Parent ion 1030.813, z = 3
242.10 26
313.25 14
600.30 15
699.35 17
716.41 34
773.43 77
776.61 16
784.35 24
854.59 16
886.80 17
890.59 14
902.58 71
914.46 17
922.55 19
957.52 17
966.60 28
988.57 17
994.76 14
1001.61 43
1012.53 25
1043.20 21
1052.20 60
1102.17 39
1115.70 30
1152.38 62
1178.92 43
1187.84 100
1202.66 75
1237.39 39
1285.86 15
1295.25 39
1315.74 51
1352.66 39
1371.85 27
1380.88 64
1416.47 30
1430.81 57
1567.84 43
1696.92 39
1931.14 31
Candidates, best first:
- GTTAGDDVATVTASFEHDLSNVEGPAGTTNR (99%)
PTMs: none
Calculated monoisotopic mass: 3089.4174 Da
Matched intensity: 77%
Bond coverage: 18 of 30
Fragment annotation: 716.41 y7+, 773.43 y8+ +G, 902.58 y9+ +E, 1001.61 y10+ +V, 1115.70 y11+ +N, 1202.66 y12+ +S, 1315.74 y13+ +L, 1430.81 y14+ +D, 1567.84 y15+ +H, 784.35 y15++, 1696.92 y16+ +E, 922.55 y17++ +F, 1931.14 y18+ +S, 1052.20 y20++ +TA, 1152.38 y22++ +TV, 1187.84 y23++ +A, 1237.39 y24++ +V, 1380.88 y27++ +GDD, 1416.47 y28++ +A, 1043.20 y20-H2O++, 1285.86 y25-H2O++, 1371.85 y27-H2O++, 242.10 b3-H2O+, 313.25 b4-H2O+, 600.30 b7-H2O+, 699.35 b8-H2O+, 988.57 b11+ or b20++

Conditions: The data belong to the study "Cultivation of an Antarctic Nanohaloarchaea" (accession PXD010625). Experimental condition: run type: fraction series; organism: Candidatus Nanohaloarchaeum antarcticus with Halorubrum lacusprofundi (enrichment co-culture); material: cells (whole cell protein extract); extract: SDS-PAGE gel slice, in-gel trypsin digest; fraction: gel slice 175-315 kDa. Protease used: trypsin. The peptides were measured on Orbitrap Fusion Lumos. Low-resolution MS/MS; allow 0.5 m/z on fragment masses.